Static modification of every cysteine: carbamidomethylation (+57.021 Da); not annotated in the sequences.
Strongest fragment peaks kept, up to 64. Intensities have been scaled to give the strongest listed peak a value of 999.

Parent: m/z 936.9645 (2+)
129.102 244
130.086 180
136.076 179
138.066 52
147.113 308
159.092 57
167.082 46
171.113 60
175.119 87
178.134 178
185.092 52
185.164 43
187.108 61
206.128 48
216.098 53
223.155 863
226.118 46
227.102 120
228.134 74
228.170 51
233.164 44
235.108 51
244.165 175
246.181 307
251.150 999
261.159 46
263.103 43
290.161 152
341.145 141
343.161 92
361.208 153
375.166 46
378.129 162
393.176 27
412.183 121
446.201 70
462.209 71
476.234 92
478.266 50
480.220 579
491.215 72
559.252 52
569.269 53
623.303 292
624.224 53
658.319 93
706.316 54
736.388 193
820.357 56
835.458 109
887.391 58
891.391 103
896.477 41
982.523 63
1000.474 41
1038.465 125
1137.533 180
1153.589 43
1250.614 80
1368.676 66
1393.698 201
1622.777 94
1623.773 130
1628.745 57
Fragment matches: 129.102 is y1-H2O, 130.086 is y1-NH3, 147.113 is y1, 171.113 is LG internal, 223.155 is a2, 227.102 is PE internal, 228.134 is LGG internal, 228.170 is y2-H2O, 233.164 is IF-CO internal, 235.108 is FD-CO internal, 246.181 is y2, 251.150 is b2, 261.159 is IF internal, 263.103 is FD internal, 290.161 is b3-H2O, 341.145 is PEN internal, 343.161 is LGGD internal, 361.208 is y3, 378.129 is FDD internal, 412.183 is PENA internal, 446.201 is b9^2+, 462.209 is b5-H2O, 476.234 is y4, 480.220 is b5, 491.215 is IFDD internal, 559.252 is PENAF internal, 569.269 is b11^2+, 623.303 is y5, 658.319 is PENAFV internal, 706.316 is b7, 736.388 is y6, 820.357 is b8, 835.458 is y7, 891.391 is b9, 982.523 is y8, 1038.465 is b10, 1137.533 is b11, 1250.614 is b12, 1393.698 is y12, 1622.777 is y15, 1623.773 is y15 isotope
Suggested sequence: HLGGDPENAFVIFDDVK 0.99
Formula: C85H125N21O27; Theoretical neutral mass: 1871.9054 Da; Share of listed intensity explained: 82%; Backbone bonds with an ion: 12 of 16; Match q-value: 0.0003; Measured neutral mass: 1871.914 Da; Stretches of unproven order: H1-L2, G3-D5, P6-E7

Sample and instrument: The protein sample was treated with trypsin for digestion. Instrument and fragmentation method: Q Exactive, HCD.